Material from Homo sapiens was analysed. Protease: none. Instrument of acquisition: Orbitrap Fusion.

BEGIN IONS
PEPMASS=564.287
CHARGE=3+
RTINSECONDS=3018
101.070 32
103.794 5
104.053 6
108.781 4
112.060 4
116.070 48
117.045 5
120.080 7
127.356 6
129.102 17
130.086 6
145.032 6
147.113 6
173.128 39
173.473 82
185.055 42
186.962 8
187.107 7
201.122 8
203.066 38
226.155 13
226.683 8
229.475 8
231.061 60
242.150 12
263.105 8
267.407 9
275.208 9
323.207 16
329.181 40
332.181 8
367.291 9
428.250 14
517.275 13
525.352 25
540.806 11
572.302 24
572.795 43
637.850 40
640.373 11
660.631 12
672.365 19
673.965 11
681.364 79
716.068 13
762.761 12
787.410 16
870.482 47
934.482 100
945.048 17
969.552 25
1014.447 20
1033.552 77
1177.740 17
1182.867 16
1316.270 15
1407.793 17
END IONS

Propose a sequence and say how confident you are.
  DDVSLQVFM(ox)DHLKK | 99%

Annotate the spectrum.
101.070: imm. Q | 104.053: imm. M | 120.080: imm. F | 129.102: y1-H2O | 130.086: y1-NH3 | 147.113: y1 | 173.128: SL-CO internal | 187.107: VS internal | 201.122: SL internal | 203.066: a2 | 231.061: b2 | 242.150: LQ internal | 275.208: y2 | 329.181: SLQ internal | 428.250: VSLQ internal | 517.275: y8 2+ | 525.352: y4 | 572.302: y9-H2O 2+ | 572.795: y9-NH3 2+ | 637.850: y10 2+ | 640.373: y5 | 672.365: y11-H2O 2+ | 681.364: y11 2+ | 787.410: y6 | 870.482: y7-CH4SO | 934.482: y7 | 969.552: y8-CH4SO | 1033.552: y8